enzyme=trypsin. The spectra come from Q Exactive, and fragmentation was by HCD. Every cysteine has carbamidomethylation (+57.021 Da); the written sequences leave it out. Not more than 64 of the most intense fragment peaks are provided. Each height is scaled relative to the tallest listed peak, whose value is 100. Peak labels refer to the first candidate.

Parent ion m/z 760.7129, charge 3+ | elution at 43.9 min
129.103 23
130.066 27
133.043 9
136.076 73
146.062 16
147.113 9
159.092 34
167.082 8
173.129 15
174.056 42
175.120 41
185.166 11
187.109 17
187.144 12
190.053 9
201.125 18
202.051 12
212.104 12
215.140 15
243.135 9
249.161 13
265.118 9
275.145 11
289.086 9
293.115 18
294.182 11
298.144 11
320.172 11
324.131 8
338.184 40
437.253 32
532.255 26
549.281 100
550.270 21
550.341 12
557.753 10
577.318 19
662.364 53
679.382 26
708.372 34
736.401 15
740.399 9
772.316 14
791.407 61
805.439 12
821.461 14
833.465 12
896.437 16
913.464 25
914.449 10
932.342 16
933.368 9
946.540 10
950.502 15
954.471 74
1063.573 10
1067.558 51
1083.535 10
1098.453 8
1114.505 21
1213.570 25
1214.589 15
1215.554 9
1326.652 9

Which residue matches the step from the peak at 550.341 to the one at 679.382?
A difference of 129.041 is observed; it matches glutamate (E), residue mass 129.043.

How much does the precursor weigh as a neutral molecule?
Result 2279.117 Da; calc: (m/z − 1.00728) × 3.

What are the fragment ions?
  133.043 Imm-C(cam)
  136.076 Imm-Y
  159.092 Imm-W
  173.129 a2+
  175.120 y1+
  201.125 b2+
  212.104 int(PN)
  215.140 int(LE-CO)
  243.135 int(LE)
  265.118 int(YE-CO)
  275.145 y4++
  293.115 int(YE)
  320.172 b3-H2O+
  338.184 b3+
  437.253 b4+
  532.255 y4-NH3+
  549.281 y4+
  550.341 b5+
  557.753 b9++
  662.364 y5+
  679.382 b6+
  736.401 b7+
  791.407 y6+
  896.437 b8+
  954.471 y7+
  1067.558 y8+
  1114.505 b9+
  1213.570 b10+
  1326.652 b11+

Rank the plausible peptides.
SLHVLEGCW[+31.9898]VLYELPNYR - 0.90

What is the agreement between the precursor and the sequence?
Taking 760.7088 as the calculated m/z, the error equals +5.4 ppm.

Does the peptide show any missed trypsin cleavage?
Missed cleavages: none.

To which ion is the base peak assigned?
The signal at m/z 549.281 corresponds to y4+, namely the last 4 residues (PNYR), charge 1+.